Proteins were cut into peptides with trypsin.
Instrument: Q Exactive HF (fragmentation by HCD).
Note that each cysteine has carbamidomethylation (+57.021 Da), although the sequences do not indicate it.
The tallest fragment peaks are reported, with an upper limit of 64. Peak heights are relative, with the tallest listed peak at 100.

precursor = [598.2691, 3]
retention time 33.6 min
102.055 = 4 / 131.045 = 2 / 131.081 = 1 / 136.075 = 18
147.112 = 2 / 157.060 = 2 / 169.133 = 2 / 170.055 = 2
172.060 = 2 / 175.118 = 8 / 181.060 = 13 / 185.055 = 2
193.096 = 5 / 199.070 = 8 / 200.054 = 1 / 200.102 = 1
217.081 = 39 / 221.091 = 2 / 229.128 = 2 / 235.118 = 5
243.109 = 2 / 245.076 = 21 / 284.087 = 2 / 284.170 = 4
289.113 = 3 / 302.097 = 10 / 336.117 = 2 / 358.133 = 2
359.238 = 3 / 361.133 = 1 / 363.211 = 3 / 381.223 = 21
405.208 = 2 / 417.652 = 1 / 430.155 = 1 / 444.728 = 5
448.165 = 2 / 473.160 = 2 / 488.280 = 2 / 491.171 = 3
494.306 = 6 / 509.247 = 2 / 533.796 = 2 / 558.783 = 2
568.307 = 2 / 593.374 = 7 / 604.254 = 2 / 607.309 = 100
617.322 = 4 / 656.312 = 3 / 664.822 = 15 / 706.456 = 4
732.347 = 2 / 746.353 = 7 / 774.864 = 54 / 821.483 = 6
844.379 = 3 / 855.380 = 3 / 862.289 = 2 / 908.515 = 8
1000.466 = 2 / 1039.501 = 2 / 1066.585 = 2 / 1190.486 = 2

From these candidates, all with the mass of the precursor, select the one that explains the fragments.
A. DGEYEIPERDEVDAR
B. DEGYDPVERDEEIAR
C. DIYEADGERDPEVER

(B)
Per candidate, the matched b and y ions number 4 for A, 14 for B and 1 for C.

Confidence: near certain
Annotated peaks: 102.055 = Imm-E; 136.075 = Imm-Y; 175.118 = y1; 193.096 = internal GY-CO; 217.081 = a2; 221.091 = internal GY; 229.128 = y2-NH3; 245.076 = b2; 284.087 = b3-H2O; 302.097 = b3; 336.117 = internal GYD; 359.238 = y3; 444.728 = y7 2+; 488.280 = y4; 509.247 = y8 2+; 558.783 = y9 2+; 607.309 = y10 2+; 617.322 = y5; 656.312 = y11-NH3 2+; 664.822 = y11 2+; 732.347 = y6; 746.353 = y12 2+; 774.864 = y13 2+; 1000.466 = y8-NH3